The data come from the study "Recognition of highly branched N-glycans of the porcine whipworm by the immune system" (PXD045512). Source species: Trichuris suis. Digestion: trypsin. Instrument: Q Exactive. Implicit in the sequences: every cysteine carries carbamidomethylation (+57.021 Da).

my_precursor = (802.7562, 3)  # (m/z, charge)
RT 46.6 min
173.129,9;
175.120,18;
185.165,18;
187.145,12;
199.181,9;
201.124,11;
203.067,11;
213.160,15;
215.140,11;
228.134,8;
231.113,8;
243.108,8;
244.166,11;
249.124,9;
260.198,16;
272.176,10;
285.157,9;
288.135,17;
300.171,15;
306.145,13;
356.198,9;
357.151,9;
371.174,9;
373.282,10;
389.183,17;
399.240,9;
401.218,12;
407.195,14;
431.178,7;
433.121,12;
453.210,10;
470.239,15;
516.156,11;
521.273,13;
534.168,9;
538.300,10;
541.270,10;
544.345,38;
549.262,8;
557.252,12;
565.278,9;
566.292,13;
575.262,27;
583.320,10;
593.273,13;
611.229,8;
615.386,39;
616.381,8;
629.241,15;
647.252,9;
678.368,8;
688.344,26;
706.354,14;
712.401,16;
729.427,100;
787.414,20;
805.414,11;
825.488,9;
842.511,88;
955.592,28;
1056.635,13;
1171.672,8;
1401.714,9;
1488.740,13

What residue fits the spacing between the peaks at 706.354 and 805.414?
The gap equals 99.060 and corresponds to valine (V), which has a residue mass of 99.068.

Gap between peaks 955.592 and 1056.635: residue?
The spacing of 101.043 matches threonine (T), whose residue mass is 101.048.

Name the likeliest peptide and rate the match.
{"SAFTWLVLSDDDTLLNAGNLLK": 0.99}

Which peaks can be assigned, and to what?
173.13 = internal-LS-CO; 185.17 = internal-LV-CO; 187.15 = y3++; 201.12 = internal-LS; 203.07 = internal-SD; 213.16 = internal-LV; 215.14 = internal-TL; 228.13 = internal-LN; 231.11 = internal-FT-H2O; 243.11 = internal-NAG; 244.17 = y4++; 249.12 = internal-FT; 260.20 = y2; 272.18 = internal-WL-CO; 285.16 = internal-GNL; 288.14 = b3-H2O; 300.17 = internal-WL; 306.15 = b3; 357.15 = internal-NAGN; 373.28 = y3; 389.18 = b4-H2O; 399.24 = internal-WLV; 401.22 = internal-TWL; 407.20 = b4; 431.18 = internal-LSDD; 433.12 = internal-SDDD; 544.35 = y5; 565.28 = a5; 575.26 = b5-H2O; 593.27 = b5; 615.39 = y6; 688.34 = b6-H2O; 706.35 = b6; 712.40 = y7-NH3; 729.43 = y7; 787.41 = b7-H2O; 805.41 = b7; 825.49 = y8-NH3; 842.51 = y8; 955.59 = y9; 1056.64 = y10; 1171.67 = y11; 1401.71 = y13; 1488.74 = y14

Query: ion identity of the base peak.
The peak at m/z 729.427 belongs to y7, i.e. the last 7 residues (NAGNLLK), charge 1+.

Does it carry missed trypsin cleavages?
No, none.

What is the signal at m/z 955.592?
The peak at m/z 955.592 belongs to y9, i.e. the last 9 residues (LLNAGNLLK), charge 1+.

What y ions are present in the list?
y2, y3, y4, y5, y6, y7, y8, y9, y10, y11, y13 and y14.